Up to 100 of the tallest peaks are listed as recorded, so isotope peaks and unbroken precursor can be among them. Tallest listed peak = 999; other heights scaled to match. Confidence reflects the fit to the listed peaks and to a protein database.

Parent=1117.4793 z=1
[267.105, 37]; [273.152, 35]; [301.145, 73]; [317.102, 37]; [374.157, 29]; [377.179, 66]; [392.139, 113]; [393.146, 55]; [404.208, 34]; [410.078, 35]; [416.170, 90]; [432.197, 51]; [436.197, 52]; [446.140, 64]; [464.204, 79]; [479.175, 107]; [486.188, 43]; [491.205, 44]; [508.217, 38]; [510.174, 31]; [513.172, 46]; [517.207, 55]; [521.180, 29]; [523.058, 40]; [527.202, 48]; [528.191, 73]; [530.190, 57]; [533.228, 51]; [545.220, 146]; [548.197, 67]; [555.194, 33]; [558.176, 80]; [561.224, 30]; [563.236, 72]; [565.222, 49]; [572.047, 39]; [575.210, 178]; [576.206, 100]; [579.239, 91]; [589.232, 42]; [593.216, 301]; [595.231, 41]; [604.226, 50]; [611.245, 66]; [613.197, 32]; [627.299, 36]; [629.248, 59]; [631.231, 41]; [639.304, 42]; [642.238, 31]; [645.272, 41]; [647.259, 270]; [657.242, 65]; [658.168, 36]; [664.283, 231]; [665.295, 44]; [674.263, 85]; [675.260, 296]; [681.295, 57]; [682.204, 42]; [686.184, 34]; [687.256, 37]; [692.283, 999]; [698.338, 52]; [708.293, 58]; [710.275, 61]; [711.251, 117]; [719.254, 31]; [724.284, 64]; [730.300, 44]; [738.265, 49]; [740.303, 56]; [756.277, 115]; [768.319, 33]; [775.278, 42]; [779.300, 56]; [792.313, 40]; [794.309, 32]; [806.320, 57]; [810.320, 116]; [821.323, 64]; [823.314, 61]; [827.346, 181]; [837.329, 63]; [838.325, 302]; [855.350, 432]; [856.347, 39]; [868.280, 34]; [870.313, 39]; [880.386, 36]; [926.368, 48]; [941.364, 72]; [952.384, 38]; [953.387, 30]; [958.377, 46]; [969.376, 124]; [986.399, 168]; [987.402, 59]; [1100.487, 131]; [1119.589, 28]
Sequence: FEDSNVYML
Assignment confidence: confident
Mods: none
Theoretical neutral mass: 1116.4798 Da
Precursor mass error: -6.9 ppm
Share of listed intensity explained: 53%
Cleavages seen: 6 of 8
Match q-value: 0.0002
From protein: N-lysine methyltransferase SMYD2 (SMYD2, Q9NRG4)
Position in protein: 332-340
Organism: Homo sapiens
Stretches of unproven order: F1-D3
Interpreted peaks:
301.145 → internal-SNV
317.102 → internal-DSN
377.179 → internal-NVY
392.139 → b3
393.146 → b3 isotope
416.170 → internal-DSNV
464.204 → internal-SNVY
479.175 → b4
508.217 → internal-NVYM
565.222 → a5
575.210 → b5-H2O
576.206 → b5-NH3
593.216 → b5
639.304 → y5
664.283 → a6
665.295 → a6 isotope
674.263 → b6-H2O
675.260 → b6-NH3
692.283 → b6
827.346 → a7
837.329 → b7-H2O
838.325 → b7-NH3
855.350 → b7
856.347 → b7 isotope
952.384 → y8-H2O
953.387 → y8-H2O isotope
969.376 → b8-NH3
986.399 → b8
987.402 → b8 isotope

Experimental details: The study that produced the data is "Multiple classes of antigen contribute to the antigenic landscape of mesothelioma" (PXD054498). Sample organism: Homo sapiens. Conditions of this sample: material: pleural effusion cells; clinical group: epithelioid malignant pleural mesothelioma; extract: HLA class I peptides (W6/32 immunoprecipitation). Prep note: protease digestion skipped. Measured on Bruker Daltonics timsTOF series.